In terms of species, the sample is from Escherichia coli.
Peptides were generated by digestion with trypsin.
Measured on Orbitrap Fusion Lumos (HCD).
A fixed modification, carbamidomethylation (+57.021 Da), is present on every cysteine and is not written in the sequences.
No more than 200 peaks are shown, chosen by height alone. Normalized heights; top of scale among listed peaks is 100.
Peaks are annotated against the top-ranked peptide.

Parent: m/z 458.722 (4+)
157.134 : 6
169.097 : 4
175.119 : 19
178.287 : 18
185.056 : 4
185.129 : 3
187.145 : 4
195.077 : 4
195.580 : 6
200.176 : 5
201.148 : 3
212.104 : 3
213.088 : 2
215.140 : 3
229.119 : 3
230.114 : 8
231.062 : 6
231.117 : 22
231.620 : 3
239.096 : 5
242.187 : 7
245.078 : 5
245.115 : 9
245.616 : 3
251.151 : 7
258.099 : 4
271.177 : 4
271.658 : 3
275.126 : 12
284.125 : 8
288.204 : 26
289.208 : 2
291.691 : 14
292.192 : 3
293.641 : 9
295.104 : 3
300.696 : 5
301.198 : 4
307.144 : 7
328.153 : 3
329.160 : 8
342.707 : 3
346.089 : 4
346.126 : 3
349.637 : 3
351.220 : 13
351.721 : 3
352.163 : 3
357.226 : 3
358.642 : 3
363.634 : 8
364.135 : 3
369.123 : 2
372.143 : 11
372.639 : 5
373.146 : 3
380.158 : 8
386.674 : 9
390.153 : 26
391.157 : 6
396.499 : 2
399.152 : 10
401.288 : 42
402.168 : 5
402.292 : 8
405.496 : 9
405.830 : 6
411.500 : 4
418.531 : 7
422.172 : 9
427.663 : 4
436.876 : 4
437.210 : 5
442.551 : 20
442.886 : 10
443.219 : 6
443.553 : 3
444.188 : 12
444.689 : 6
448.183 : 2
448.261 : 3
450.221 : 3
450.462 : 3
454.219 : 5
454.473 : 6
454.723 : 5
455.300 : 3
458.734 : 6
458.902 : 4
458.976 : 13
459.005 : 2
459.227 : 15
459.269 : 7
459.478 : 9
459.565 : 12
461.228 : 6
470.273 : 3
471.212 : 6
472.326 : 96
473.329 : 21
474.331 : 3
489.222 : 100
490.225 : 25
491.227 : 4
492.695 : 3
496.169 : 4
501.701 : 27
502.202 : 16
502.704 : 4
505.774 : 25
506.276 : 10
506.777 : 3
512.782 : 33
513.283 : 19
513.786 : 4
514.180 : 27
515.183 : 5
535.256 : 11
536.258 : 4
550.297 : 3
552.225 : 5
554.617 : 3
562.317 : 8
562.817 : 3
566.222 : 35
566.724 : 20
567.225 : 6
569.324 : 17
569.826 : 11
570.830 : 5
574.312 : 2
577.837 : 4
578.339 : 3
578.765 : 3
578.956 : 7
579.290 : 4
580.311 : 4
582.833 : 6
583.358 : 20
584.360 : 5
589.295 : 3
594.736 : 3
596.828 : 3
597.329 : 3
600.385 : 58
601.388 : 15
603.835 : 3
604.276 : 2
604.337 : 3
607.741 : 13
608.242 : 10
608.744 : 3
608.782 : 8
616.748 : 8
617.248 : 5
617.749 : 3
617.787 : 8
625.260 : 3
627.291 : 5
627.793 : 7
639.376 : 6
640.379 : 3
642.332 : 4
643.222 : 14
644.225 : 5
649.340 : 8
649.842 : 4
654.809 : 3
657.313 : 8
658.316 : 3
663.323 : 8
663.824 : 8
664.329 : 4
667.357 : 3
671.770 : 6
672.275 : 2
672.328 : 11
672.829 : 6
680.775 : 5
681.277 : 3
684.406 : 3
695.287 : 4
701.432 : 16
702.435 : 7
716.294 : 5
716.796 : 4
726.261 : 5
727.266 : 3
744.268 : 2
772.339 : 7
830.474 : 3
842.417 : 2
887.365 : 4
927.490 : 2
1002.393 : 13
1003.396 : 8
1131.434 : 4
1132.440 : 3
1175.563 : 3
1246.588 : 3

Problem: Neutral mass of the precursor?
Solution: 1830.859 Da, found by subtracting 1.00728 from the m/z and multiplying the difference by 4.

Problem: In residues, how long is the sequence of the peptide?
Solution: Its length is 16 residues.

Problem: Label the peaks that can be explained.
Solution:
175.12  y1
288.20  y2
401.29  y3
201.15  y3^2
472.33  y4
600.39  y5
300.70  y5^2
701.43  y6
351.22  y6^2
830.47  y7
1175.56  y10
1246.59  y11
672.33  y12^2
275.13  b2
390.15  b3
195.58  b3^2
489.22  b4
245.12  b4^2
293.64  b5^2
657.31  b6
329.16  b6^2
772.34  b7
386.67  b7^2
887.37  b8
444.19  b8^2
1002.39  b9
501.70  b9^2
1131.43  b10
566.22  b10^2
616.75  b11^2
411.50  b11^3
680.78  b12^2
716.29  b13^2
271.18  y2-17
455.30  y4-17
583.36  y5-17
684.41  y6-17
342.71  y6-17^2
927.49  y8-18
663.32  y12-18^2
372.14  b3-18
471.21  b4-18
492.70  b9-18^2
607.74  b11-18^2
671.77  b12-18^2
461.23  a4
454.22  parent-18^4
157.13  AL-28 internal
169.10  PA internal
185.13  AL internal
212.10  TQ-18 internal
230.11  TQ internal
231.06  DD internal
245.08  DE internal
284.13  PAD internal
346.09  DDD internal
346.13  DET internal
352.16  HDV internal
399.15  PADD internal
514.18  PADDD internal
643.22  PADDDE internal
245.62  b4^2 isotope
289.21  y2 isotope
301.20  y5^2 isotope
351.72  y6^2 isotope
373.15  b3-18 isotope
391.16  b3 isotope
402.29  y3 isotope
444.69  b8^2 isotope
454.47  parent-18^4 isotope
454.72  parent-18^4 2nd isotope
473.33  y4 isotope
474.33  y4 2nd isotope
490.23  b4 isotope
491.23  b4 2nd isotope
502.20  b9^2 isotope
502.70  b9^2 2nd isotope
515.18  PADDD internal isotope
566.72  b10^2 isotope
567.23  b10^2 2nd isotope
584.36  y5-17 isotope
601.39  y5 isotope
608.24  b11-18^2 isotope
608.74  b11-18^2 2nd isotope
617.25  b11^2 isotope
617.75  b11^2 2nd isotope
644.23  PADDDE internal isotope
658.32  b6 isotope
663.82  y12-18^2 isotope
664.33  y12-18^2 2nd isotope
672.28  b12-18^2 isotope
672.83  y12^2 isotope
681.28  b12^2 isotope
702.44  y6 isotope
716.80  b13^2 isotope
1003.40  b9 isotope
1132.44  b10 isotope

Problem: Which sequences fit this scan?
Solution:
* HHDVPADDDETQALLR, probability 0.99